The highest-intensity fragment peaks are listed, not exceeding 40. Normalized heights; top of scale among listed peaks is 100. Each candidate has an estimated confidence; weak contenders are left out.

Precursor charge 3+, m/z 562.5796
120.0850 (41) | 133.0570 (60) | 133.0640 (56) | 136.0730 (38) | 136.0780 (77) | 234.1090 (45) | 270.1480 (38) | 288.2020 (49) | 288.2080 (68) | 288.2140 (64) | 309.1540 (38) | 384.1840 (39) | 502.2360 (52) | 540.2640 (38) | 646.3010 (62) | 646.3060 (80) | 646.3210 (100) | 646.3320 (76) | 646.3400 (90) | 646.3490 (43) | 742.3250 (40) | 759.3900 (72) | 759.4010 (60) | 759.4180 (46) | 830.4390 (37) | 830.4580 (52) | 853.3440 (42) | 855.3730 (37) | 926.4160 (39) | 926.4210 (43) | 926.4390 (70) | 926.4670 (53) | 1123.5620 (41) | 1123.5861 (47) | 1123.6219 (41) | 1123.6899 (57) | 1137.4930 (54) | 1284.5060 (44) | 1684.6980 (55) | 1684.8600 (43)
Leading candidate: GPPSYYDNQDFPATN (confidence 0.90)
Modified residues: none
Theoretical neutral mass: 1684.7005 Da
Precursor error: +9.7 ppm
Backbone bonds with an ion: 5 of 14
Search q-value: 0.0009
Protein: Protein lifeguard 1 (GRINA, Q7Z429)
Protein positions: 137-151
Protein's organism: Homo sapiens
Observed mass: 1684.717 Da
Marked peaks:
120.0850: Imm-F
133.0640: y_1
136.0780: Imm-Y
234.1090: y_2
270.1480: int PAT
384.1840: y_4-H2O
502.2360: b_5
646.3010: y_6-H2O
1137.4930: b_10
1284.5060: b_11

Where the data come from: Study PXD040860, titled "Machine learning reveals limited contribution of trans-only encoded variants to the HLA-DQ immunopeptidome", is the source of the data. Source species: Homo sapiens. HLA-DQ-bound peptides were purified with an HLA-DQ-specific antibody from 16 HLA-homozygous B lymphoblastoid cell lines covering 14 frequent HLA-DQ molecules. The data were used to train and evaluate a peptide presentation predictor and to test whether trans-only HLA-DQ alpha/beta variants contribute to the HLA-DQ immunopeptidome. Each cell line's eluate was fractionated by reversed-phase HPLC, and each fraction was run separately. Conditions of this sample: run type: fraction series; strain: IHW09063; material: HLA-homozygous B lymphoblastoid cells; medium: RPMI with 15% fetal bovine serum and sodium pyruvate; extract: HLA-DQ-bound peptides (SPVL3 antibody affinity eluate); fraction: RP-HPLC fraction 20. Note that the peptides were measured with no protease digestion. Instrument: TripleTOF 5600.